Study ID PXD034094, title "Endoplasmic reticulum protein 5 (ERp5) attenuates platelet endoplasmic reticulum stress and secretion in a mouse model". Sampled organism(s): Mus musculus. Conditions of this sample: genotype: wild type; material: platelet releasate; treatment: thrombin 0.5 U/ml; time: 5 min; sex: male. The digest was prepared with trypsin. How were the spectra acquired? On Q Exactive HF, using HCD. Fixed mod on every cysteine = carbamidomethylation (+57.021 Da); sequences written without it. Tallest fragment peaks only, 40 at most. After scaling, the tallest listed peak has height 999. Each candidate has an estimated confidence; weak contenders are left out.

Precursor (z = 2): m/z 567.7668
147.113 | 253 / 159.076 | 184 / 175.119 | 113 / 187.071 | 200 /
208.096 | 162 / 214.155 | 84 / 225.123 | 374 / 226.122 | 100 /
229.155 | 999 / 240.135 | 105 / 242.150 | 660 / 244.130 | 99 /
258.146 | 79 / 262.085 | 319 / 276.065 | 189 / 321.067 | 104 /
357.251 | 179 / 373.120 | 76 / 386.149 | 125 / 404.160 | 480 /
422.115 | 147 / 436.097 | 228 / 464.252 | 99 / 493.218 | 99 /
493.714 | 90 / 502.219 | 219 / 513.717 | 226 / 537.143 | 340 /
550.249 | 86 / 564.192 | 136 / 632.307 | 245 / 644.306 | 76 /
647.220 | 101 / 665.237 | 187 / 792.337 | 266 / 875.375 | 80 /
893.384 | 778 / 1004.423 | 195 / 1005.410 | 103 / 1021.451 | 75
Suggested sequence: LQTCCDKPL, probability 0.99
Theoretical neutral mass: 1133.5209 Da
Backbone bonds with an ion: 7 of 8
Protein's organism: Mus musculus
Neutral mass: 1133.519 Da
Peptide ends: one end was not made by the enzyme
Order taken from the database: C5-D6
Fragment matches:
mz,ion
214.155,a2
225.123,b2-NH3
229.155,y2
242.150,b2
244.130,internal DK
262.085,internal TC
276.065,internal CD
321.067,internal CC
357.251,y3
404.160,internal CDK
422.115,internal TCC
436.097,internal CCD
493.218,b8-H2O++
502.219,b8++
537.143,internal TCCD
564.192,internal CCDK
632.307,y5
792.337,y6
875.375,y7-H2O
893.384,y7
1004.423,y8-NH3
1021.451,y8